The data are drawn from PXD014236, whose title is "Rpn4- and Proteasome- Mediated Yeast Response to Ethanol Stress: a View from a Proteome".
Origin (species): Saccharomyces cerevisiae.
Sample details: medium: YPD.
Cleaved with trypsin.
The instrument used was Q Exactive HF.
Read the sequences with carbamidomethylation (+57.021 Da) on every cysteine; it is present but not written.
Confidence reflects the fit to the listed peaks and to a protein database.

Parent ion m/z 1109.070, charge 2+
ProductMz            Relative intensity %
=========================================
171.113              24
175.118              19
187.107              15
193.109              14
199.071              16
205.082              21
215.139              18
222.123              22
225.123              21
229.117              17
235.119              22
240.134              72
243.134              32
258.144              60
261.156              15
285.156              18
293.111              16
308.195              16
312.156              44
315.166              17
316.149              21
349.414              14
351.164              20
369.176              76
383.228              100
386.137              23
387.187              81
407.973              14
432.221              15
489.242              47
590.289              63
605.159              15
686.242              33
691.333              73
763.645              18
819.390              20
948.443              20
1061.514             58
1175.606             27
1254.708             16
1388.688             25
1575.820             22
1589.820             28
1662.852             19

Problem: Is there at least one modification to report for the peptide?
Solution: No reportable modification.

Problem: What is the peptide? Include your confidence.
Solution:
- EKELESIDVLLEQTTGGNNK: 90%

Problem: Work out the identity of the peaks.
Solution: b3 387.187; b3-H2O 369.176; y7 691.333; b2-H2O 240.134; y6 590.289; b2 258.144; y10 1061.514; y5 489.242; internal EL 243.134; y13 1388.688; internal EL-H2O 225.123; internal SID 316.149; y8 819.390; y9 948.443; internal EL-CO 215.139; internal ID 229.117; y4 432.221; y2 261.156